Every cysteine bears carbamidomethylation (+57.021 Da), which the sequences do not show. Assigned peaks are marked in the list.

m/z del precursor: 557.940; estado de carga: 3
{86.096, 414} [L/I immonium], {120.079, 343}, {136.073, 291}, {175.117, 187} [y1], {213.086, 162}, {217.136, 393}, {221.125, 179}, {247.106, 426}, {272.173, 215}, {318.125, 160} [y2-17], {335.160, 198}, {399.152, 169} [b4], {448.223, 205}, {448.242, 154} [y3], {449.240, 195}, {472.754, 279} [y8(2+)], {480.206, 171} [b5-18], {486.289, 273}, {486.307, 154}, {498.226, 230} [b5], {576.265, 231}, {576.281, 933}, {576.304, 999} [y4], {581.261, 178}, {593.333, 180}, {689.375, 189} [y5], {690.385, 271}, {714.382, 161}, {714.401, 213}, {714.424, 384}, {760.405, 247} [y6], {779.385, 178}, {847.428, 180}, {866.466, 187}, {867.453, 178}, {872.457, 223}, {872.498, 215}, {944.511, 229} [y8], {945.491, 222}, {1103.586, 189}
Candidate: (+42.01)-SGPDVETPSAIQICR
Match confidence: 0.99
Mods: acetylation on the N-terminus
Formula: C69H114N20O26S
Bond coverage: 8 of 14
Measured neutral mass: 1670.798 Da
Residues whose order the peaks leave open: S1-D4, E6-T7, P8-S9, I13-C14

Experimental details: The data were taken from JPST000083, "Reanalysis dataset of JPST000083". Derived from Homo sapiens. Deep proteome profiling of a human induced pluripotent stem cell line by single-shot LC-MS/MS on a two-meter monolithic silica C18 capillary column without prefractionation. there are no experimental groups. Recorded for this sample: strain: 414C2 induced pluripotent stem cell line; material: cells. The digesting enzyme was trypsin. Instrument of acquisition: TripleTOF 5600.